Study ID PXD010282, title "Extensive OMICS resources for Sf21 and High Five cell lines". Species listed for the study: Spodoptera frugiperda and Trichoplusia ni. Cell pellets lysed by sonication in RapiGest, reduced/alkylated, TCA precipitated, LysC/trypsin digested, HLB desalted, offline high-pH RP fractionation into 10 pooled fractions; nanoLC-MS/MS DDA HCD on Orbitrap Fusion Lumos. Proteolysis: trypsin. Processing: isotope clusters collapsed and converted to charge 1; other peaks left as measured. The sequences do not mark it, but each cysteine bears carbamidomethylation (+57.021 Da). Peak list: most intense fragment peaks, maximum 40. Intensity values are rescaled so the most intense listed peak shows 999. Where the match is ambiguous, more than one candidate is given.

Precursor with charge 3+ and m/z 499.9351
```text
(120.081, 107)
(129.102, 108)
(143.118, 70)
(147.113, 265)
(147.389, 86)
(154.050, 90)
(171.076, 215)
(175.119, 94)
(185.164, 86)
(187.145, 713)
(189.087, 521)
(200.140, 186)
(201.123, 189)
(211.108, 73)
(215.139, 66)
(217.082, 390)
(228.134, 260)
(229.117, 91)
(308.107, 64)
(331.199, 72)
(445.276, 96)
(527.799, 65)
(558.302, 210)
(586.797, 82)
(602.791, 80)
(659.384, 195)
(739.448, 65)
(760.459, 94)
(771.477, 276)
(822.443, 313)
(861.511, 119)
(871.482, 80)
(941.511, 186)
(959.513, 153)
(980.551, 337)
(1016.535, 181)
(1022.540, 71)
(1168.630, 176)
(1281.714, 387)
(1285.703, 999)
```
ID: SELNLSDHTQIIK (confident, 99%)
Matched intensity: 36% | Cleavages seen: 7 of 12 | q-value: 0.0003 | Neutral mass: 1496.783 Da | Stretches of unproven order: S1-E2, S6-D7, H8-Q10
Peak assignments:
- y1-18, 129.102
- y1, 147.113
- y3(2+), 187.145
- a2, 189.087
- b2, 217.082
- y9(2+), 527.799
- y6, 739.448
- y8, 941.511
- y10, 1168.630
- y11, 1281.714